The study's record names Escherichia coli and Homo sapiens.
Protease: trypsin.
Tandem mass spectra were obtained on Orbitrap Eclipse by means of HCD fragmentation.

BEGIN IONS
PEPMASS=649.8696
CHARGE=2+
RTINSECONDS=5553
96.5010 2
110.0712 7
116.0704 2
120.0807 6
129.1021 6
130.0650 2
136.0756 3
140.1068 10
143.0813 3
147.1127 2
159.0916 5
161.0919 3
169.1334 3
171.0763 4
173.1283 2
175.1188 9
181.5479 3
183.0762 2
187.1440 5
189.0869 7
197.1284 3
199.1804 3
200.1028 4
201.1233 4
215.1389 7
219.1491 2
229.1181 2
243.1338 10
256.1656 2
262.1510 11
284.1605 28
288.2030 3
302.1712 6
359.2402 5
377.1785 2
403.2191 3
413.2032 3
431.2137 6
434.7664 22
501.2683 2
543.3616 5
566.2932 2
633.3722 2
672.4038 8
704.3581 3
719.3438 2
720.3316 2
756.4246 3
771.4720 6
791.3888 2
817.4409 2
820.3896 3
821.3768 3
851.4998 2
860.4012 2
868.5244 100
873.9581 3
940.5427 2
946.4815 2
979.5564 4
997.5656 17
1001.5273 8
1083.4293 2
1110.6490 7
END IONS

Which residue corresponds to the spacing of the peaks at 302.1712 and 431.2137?
That is a gap of 129.0425, so it matches glutamate (E) (residue mass 129.0426).

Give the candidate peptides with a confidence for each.
STLEPVEK(prop)ALR, 90%

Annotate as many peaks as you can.
m/z 161.0919: a2
m/z 169.1334: int. PV-CO
m/z 171.0763: b2-H2O
m/z 175.1188: y1
m/z 187.1440: int. TL-CO
m/z 189.0869: b2
m/z 197.1284: int. PV
m/z 201.1233: int. VE-CO
m/z 215.1389: int. TL
m/z 229.1181: int. VE
m/z 243.1338: int. LE
m/z 256.1656: int. K(prop)A
m/z 284.1605: b3-H2O
m/z 288.2030: y2
m/z 302.1712: b3
m/z 359.2402: y3
m/z 403.2191: a4
m/z 413.2032: b4-H2O
m/z 431.2137: b4
m/z 434.7664: y7 2+
m/z 543.3616: y4
m/z 672.4038: y5
m/z 771.4720: y6
m/z 851.4998: y7-NH3
m/z 868.5244: y7
m/z 979.5564: y8-H2O
m/z 997.5656: y8
m/z 1110.6490: y9